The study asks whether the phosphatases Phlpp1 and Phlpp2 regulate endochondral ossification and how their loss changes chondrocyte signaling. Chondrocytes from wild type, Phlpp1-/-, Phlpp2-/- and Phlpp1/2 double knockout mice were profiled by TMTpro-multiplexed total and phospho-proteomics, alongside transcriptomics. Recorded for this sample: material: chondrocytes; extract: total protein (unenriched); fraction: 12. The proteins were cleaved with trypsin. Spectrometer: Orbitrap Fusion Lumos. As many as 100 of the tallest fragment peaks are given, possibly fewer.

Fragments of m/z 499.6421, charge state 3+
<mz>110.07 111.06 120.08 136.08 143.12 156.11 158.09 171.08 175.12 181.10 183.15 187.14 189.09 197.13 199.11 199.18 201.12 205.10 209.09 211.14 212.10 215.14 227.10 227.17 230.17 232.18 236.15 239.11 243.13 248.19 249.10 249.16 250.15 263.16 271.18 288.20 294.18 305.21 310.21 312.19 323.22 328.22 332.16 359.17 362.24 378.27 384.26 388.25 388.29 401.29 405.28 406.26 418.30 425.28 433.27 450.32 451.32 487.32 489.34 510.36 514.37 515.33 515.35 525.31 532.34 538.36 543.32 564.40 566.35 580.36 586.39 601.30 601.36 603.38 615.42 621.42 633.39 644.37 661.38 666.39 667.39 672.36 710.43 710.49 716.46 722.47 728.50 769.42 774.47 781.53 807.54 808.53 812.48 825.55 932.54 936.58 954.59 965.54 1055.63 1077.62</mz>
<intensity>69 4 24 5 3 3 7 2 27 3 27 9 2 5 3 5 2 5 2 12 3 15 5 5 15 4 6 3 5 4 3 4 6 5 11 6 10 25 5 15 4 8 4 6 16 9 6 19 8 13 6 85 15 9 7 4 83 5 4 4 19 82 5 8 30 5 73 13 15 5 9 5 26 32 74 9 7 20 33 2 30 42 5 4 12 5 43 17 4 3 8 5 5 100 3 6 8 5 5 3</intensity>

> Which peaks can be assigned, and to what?
y1 +R	175.12
y2 +L	288.20
y3 +L	401.29
y4 +L	514.37
y5 +T	615.42
y6 +L	728.50
y7 +P	825.55
y8 +E	954.59
b1 +[TMTpro]-T	406.26
b2 +H	543.32
b3 +E	672.36
b4 +P	769.42
y1-NH3	158.09
y2-NH3	271.18
y3-NH3	384.26
y6-H2O	710.49
y7-H2O	807.54
y7-NH3	808.53
y8-H2O	936.58
b2-H2O	525.31
b2-H2O++	263.16
b6-H2O	965.54
a1	378.27
a2	515.33
a3	644.37
internal PL-CO	183.15
internal LT-CO	187.14
internal LT-H2O	197.13
internal EP-CO	199.11
internal LL-CO	199.18
internal EP-H2O	209.09
internal PL	211.14
internal LT	215.14
internal EP	227.10
internal LL	227.17
internal PLT-H2O	294.18
internal LTL-H2O	310.21
internal PLT	312.19
internal LTL	328.22
internal PLTL	425.28
internal PLTLL	538.36
imm H	110.07
tag ion	305.21

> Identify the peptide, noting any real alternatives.
- [TMTpro]-THEPLTLLLR	99%

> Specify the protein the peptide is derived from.
CST complex subunit CTC1 (Ctc1, Q5SUQ9), residues 1129 to 1138.

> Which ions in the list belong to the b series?
b1, b2, b3 and b4.

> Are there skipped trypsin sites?
No.